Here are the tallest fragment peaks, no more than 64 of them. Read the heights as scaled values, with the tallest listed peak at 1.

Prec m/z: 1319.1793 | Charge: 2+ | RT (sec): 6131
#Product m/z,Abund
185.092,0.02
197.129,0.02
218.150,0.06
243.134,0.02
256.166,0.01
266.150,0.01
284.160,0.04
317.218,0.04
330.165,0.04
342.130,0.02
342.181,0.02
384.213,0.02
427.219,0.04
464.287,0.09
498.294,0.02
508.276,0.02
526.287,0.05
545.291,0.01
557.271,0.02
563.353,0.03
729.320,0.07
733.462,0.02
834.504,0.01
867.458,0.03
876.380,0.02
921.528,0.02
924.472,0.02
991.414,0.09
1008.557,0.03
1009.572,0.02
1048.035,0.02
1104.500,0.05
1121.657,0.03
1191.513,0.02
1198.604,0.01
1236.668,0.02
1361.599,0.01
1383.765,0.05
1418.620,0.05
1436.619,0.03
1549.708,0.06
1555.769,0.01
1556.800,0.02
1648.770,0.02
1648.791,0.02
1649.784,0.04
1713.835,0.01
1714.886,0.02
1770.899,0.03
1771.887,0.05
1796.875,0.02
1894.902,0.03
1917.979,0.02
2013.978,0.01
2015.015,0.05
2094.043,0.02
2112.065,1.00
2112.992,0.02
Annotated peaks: 218.150 -> y_2+; 317.218 -> y_3+; 464.287 -> y_4+; 563.353 -> y_5+; 733.462 -> y_7+; 834.504 -> y_8+; 921.528 -> y_9+; 1008.557 -> y_10+; 1121.657 -> y_11+; 1236.668 -> y_12+; 1383.765 -> y_13+; 1770.899 -> y_18+; 1917.979 -> y_19+; 2015.015 -> y_20+; 2112.065 -> y_21+; 243.134 -> b_2+; 330.165 -> b_3+; 427.219 -> b_4+; 526.287 -> b_5+; 867.458 -> b_8+; 924.472 -> b_9+; 2094.043 -> y_21-H2O+; 1048.035 -> y_21-NH3++; 508.276 -> b_5-H2O+; 498.294 -> a_5+; 185.092 -> internal SP; 197.129 -> internal PV; 266.150 -> internal SPV-H2O; 284.160 -> internal SPV; 342.181 -> internal PPF; 557.271 -> internal PPFGGT
Peptide: LESPVPPFGGTGDFDISSTGLVFVAK - high
Mods: none
Molecular formula: C122H185N27O38
Precursor error: +2.5 ppm
Matched intensity: 72%
Bond coverage: 19 of 25
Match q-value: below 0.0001
Source protein: Dipeptidyl-peptidase V (SMACR_04565, A0A8S9A5Q7)
Protein's organism: Sordaria macrospora
Neutral mass: 2636.344 Da
Order not shown by the fragments: L1-E2, G10-D13, G20-L21, A25-K26

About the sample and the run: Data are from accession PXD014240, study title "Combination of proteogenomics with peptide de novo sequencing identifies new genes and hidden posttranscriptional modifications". Material from Sordaria macrospora was analysed. Sample details: strain: R19027 (wild type); genotype: wild type; genome: PRJNA391581; material: mycelium; time: 7 days; medium: BMM liquid medium; method: trypsin digestion, pH 8. Cleavage enzyme: trypsin.